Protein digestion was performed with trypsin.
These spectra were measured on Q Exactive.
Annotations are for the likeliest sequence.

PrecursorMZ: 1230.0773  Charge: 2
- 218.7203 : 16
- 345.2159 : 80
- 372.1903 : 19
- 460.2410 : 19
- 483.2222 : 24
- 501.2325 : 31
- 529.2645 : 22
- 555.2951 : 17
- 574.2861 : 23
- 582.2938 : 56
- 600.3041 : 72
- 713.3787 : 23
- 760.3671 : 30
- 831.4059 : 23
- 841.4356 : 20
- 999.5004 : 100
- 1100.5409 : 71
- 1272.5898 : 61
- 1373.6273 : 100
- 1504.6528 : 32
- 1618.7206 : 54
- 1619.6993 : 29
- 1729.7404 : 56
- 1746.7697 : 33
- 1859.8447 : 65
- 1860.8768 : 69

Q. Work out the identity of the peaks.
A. 999.5004 [y9] | 1373.6273 [y13] | 345.2159 [y3] | 600.3041 [b7] | 1100.5409 [y10] | 1859.8447 [y17] | 1272.5898 [y12] | 1729.7404 [y16-NH3] | 582.2938 [b7-H2O] | 1618.7206 [y15] | 1746.7697 [y16] | 1504.6528 [y14] | 501.2325 [b6] | 760.3671 [y6] | 483.2222 [b6-H2O] | 574.2861 [y5] | 831.4059 [y7] | 713.3787 [b8] | 841.4356 [b9] | 460.2410 [y4] | 372.1903 [b5]

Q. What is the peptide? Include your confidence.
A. AAGATEVIQNMTGDTPAAWNDPTK 99%